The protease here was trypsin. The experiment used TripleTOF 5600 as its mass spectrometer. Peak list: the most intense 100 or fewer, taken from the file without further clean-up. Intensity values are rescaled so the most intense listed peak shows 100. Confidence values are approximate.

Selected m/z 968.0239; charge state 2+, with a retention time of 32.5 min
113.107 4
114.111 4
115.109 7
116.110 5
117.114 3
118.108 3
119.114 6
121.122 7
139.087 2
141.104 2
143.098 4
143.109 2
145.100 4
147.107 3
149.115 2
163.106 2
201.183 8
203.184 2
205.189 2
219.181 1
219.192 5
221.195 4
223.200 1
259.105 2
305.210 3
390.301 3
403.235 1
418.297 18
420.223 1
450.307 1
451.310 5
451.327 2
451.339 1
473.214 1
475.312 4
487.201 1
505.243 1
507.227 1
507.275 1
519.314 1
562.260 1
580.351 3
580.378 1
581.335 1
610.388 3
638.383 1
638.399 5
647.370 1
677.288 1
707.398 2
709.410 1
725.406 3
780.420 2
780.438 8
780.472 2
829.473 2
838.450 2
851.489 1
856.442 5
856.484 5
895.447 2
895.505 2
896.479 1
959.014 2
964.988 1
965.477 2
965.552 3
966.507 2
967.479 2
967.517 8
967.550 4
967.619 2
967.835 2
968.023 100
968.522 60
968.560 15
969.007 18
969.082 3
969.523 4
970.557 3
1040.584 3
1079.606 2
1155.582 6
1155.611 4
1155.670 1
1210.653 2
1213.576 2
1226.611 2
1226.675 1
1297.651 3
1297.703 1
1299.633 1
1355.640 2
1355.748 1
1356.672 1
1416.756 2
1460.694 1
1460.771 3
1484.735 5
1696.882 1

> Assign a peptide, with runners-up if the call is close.
[iTRAQ8plex]-IGYSMIADAEEK[iTRAQ8plex]
Estimated confidence: 99%

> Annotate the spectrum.
113.107 [reporter ion], 114.111 [reporter ion], 115.109 [reporter ion], 116.110 [reporter ion], 117.114 [reporter ion], 118.108 [reporter ion], 119.114 [reporter ion], 121.122 [reporter ion], 390.301 [a1], 418.297 [b1], 451.327 [y1], 475.312 [b2], 580.351 [y2], 610.388 [a3], 638.383 [b3], 707.398 [b4-H2O], 709.410 [y3], 725.406 [b4], 780.438 [y4], 838.450 [b5-H2O], 856.442 [b5], 959.014 [parent-H2O²⁺], 968.023 [parent²⁺], 968.522 [parent²⁺ M+1], 1040.584 [b7], 1079.606 [y7], 1155.611 [b8], 1210.653 [y8], 1297.651 [y9], 1484.735 [b11]